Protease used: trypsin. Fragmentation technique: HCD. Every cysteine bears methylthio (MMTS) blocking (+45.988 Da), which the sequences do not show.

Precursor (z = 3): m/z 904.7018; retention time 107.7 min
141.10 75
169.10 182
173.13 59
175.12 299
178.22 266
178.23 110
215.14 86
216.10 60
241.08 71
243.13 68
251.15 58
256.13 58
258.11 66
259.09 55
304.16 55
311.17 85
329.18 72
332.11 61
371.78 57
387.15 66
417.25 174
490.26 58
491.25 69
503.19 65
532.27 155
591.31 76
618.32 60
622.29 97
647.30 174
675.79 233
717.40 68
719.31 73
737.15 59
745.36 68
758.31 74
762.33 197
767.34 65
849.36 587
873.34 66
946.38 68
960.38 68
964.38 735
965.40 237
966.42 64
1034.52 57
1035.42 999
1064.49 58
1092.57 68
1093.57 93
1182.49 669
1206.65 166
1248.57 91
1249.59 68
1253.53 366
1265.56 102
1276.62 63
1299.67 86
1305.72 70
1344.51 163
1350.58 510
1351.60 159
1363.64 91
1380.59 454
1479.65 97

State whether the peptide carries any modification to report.
No modification to report.

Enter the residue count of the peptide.
Peptide length = 24 residues.

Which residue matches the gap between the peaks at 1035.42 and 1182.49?
gap=147.07; residue=phenylalanine (F); residue mass=147.07

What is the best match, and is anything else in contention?
1. LEEQEEDSEADSPAFADSDDDLER (almost certain)

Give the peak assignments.
141.10 is int. PA-CO; 169.10 is int. PA; 175.12 is y1; 215.14 is a2; 241.08 is int. EE-H2O; 243.13 is b2; 256.13 is int. SPA; 258.11 is int. EQ; 259.09 is int. EE; 304.16 is y2; 332.11 is int. EDS; 387.15 is int. EEQ; 417.25 is y3; 532.27 is y4; 647.30 is y5; 675.79 is y12^2; 719.31 is y13^2; 758.31 is b6; 762.33 is y6; 849.36 is y7; 873.34 is b7; 946.38 is y8-H2O; 960.38 is b8; 964.38 is y8; 1035.42 is y9; 1182.49 is y10; 1253.53 is y11; 1344.51 is b12-H2O; 1350.58 is y12

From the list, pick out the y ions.
y1, y2, y3, y4, y5, y6, y7, y8, y9, y10, y11, y12 and y13.

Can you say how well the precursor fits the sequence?
Calculated m/z: 904.7020; error: -0.2 ppm.